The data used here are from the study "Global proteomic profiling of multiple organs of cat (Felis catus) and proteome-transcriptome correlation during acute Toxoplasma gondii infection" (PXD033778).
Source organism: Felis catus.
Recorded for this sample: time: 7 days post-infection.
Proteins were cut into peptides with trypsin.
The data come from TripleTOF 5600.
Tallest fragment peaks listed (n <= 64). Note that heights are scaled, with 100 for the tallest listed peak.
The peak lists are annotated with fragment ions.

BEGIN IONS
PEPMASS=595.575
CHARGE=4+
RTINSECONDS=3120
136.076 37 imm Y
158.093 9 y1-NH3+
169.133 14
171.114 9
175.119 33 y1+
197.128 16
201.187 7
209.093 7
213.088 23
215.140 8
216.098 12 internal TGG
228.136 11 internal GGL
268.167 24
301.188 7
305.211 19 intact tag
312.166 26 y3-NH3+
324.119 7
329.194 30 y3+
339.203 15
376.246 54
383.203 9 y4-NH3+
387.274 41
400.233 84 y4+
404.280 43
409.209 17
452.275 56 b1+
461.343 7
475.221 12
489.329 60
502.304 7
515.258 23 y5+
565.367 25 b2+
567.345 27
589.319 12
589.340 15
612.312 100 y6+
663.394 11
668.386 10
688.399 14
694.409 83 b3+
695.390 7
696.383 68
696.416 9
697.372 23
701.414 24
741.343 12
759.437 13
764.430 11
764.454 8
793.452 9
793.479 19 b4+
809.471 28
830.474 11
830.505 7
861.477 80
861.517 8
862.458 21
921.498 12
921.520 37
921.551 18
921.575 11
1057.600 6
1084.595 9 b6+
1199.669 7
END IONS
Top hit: [iTRAQ8plex]-FLEVQYLTGGLIEPDAPGR
How sure: 99%
Runners-up: nothing close
Molecular formula: C102[13C]7H171N26[15N]O32
Share of listed intensity explained: 39%
Bonds covered: 10 of 18
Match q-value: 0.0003
Source protein: Plectin (PYGM, A0ABI7VTX6)
Organism: Felis catus
Order not shown by the fragments: Q5-Y6, L7-E13, P17-G18